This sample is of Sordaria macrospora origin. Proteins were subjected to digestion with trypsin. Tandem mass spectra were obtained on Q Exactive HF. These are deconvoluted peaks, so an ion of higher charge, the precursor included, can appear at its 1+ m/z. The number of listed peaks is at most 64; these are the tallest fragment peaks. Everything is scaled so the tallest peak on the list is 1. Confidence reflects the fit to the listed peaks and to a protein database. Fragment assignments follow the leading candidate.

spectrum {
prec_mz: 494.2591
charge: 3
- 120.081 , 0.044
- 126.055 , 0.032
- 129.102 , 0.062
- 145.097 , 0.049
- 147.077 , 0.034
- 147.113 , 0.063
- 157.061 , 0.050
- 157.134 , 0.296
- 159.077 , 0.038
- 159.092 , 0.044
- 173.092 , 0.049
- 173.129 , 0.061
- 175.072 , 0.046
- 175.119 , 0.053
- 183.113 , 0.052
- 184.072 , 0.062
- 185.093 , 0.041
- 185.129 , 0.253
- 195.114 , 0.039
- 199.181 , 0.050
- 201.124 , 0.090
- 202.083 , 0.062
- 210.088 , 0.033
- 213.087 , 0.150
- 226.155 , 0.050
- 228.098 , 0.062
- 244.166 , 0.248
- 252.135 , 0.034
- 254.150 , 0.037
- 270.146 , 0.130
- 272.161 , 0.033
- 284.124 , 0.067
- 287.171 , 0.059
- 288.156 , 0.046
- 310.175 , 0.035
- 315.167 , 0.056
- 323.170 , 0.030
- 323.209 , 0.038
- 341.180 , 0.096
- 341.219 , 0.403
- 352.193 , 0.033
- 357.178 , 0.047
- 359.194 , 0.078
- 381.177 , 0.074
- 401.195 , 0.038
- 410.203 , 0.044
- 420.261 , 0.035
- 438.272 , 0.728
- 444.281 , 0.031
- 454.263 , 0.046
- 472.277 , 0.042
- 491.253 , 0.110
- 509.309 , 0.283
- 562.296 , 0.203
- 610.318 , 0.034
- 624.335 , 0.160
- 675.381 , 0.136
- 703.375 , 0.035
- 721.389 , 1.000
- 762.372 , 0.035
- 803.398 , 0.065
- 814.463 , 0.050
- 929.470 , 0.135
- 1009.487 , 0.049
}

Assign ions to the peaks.
y(1) (147.113), y(2) (244.166), y(3) (341.219), y(4) (438.272), y(5) (509.309), y(6) (624.335), y(7) (721.389), y(10) (1009.487), b(2) (185.129), b(3) (272.161), b(4) (359.194), b(5) (472.277), y(1)-H2O (129.102), y(2)-H2O (226.155), y(3)-H2O (323.209), y(4)-H2O (420.261), y(7)-H2O (703.375), y(7)-H2O++ (352.193), b(3)-H2O (254.150), b(4)-H2O (341.180), b(5)-H2O (454.263), a(2) (157.134), a(5) (444.281), int SS-CO (147.077), int SS-H2O (157.061), int AS (159.077), int SL-CO (173.129), int SS (175.072), int SL-H2O (183.113), int SN-H2O (184.072), int PD-CO (185.093), int PP (195.114), int SL (201.124), int SN (202.083), int PD (213.087), int SSL-H2O (270.146), int PDA (284.124), int SSL (288.156), int PDAP (381.177)

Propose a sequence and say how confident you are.
IASSLSSNPDAPPPK, confident

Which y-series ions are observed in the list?
y1, y2, y3, y4, y5, y6, y7 and y10.

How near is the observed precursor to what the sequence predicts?
Against the calculated m/z of 494.2596, the error is -1.0 ppm.

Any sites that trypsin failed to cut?
No site was missed.